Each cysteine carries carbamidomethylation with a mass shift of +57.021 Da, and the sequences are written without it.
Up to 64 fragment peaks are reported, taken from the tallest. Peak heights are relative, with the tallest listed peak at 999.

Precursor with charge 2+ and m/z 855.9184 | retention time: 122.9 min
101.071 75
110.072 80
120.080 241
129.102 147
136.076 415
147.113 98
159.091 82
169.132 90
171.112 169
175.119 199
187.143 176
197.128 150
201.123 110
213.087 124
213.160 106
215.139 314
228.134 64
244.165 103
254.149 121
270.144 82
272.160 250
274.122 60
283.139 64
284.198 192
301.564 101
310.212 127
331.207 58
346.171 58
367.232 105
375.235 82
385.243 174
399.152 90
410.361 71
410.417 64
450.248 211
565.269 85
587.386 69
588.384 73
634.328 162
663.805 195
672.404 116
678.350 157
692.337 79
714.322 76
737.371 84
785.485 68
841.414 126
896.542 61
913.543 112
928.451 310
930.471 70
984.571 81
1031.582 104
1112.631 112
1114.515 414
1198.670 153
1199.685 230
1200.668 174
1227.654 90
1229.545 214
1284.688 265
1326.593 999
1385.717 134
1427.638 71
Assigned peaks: 175.12 is y1 | 450.25 is y3 | 565.27 is y4 | 678.35 is y5 | 841.41 is y6 | 928.45 is y7 | 1114.52 is y9 | 1229.55 is y10 | 1326.59 is y11 | 663.81 is y11^2 | 1427.64 is y12 | 714.32 is y12^2 | 171.11 is b2 | 284.20 is b3 | 385.24 is b4 | 367.23 is b4-H2O | 187.14 is LT-CO internal | 197.13 is LT-H2O internal | 213.09 is PD internal | 215.14 is LT internal | 254.15 is GLT-H2O internal | 272.16 is GLT internal | 399.15 is PDGE internal | 101.07 is imm Q | 120.08 is imm F | 136.08 is imm Y
Possible peptides:
  LGLTPDGESYLDQFR [99%]
Modifications: none | Theoretical neutral mass: 1709.8261 Da | Precursor mass error: -2.2 ppm | Matched intensity: 59% | Measured neutral mass: 1709.822 Da

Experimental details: This one is from Dreissena rostriformis bugensis. The sample: material: digestive gland. Cleavage enzyme: trypsin. Data were collected on Q Exactive HF-X.